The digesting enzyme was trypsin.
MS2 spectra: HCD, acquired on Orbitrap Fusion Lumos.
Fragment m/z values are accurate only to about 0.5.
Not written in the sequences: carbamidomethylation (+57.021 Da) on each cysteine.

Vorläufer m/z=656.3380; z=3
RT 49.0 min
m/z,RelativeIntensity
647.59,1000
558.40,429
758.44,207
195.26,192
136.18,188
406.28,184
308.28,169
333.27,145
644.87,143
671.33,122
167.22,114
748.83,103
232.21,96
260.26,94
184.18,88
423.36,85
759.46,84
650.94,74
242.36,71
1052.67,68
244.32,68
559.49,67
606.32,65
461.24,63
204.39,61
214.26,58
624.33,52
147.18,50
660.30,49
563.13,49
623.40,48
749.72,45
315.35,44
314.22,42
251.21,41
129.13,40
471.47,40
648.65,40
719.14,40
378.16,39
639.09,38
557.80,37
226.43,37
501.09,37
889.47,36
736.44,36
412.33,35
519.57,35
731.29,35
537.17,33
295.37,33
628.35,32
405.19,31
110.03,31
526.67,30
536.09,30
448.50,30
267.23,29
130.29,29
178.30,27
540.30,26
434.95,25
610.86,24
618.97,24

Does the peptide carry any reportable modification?
No modification to report.

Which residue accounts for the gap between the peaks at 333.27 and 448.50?
The spacing comes out at 115.23. That corresponds to aspartate (D), residue mass 115.03.

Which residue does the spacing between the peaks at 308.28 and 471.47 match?
Here the gap is 163.19, a match for tyrosine (Y) with its residue mass of 163.06.

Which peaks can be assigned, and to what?
147.18 -> y1 +K, 204.39 -> y2 +G, 333.27 -> y3 +E, 448.50 -> y4 +D, 748.83 -> y15²⁺, 195.26 -> b2 +GH, 308.28 -> b3 +L, 471.47 -> b4 +Y, 501.09 -> b10²⁺, 618.97 -> b12²⁺ +VH, 167.22 -> a2 or y3²⁺, 136.18 -> imm Y

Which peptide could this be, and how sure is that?
#1 GHLYGTSVNAVHAVLDEGK (prob. 99%)

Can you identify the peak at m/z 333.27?
The annotation at m/z 333.27 is y3, which stands for the last 3 residues (EGK), charge 1+.

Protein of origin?
MAGUK p55 subfamily member 4 (Mpp4, Q6P7F1, Mus musculus), residues 500 to 518.

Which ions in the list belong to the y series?
y1, y2, y3, y4 and y15.